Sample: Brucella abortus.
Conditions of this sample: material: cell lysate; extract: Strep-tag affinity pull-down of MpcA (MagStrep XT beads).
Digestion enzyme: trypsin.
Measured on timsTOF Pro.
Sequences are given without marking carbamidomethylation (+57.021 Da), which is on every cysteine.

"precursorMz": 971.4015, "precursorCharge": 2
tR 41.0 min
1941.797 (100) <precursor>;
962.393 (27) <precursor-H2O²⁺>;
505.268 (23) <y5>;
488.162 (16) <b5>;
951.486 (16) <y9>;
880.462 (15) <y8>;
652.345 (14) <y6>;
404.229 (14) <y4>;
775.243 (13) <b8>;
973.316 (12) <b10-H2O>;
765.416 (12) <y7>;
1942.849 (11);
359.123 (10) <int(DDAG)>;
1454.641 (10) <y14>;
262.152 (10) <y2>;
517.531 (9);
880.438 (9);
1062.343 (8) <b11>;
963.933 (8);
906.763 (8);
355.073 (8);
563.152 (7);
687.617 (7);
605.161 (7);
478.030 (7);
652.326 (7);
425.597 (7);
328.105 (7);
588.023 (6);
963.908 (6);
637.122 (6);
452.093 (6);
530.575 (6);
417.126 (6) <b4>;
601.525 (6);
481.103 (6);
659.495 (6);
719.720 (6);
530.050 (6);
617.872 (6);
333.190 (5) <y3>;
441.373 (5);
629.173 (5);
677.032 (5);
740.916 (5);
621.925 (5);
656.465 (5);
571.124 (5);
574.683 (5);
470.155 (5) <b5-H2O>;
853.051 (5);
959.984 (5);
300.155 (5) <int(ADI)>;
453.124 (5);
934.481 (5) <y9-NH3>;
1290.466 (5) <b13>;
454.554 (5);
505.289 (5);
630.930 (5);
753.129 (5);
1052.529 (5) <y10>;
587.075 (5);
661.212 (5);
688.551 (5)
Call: DADDAGDDDTADIFTAASR
Confidence in the match: near certain
Other possibilities: none close
Calculated mass: 1940.7872 Da
Precursor mass error: +0.7 ppm
Explained intensity: 56%
Bonds covered: 12 of 18
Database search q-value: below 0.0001
From protein: Dps family protein (BruAb1_2123, Q57AB5)
Residues: 130-148
Organism: Brucella abortus
Stretches of unproven order: D1-D4, G6-D8, S18-R19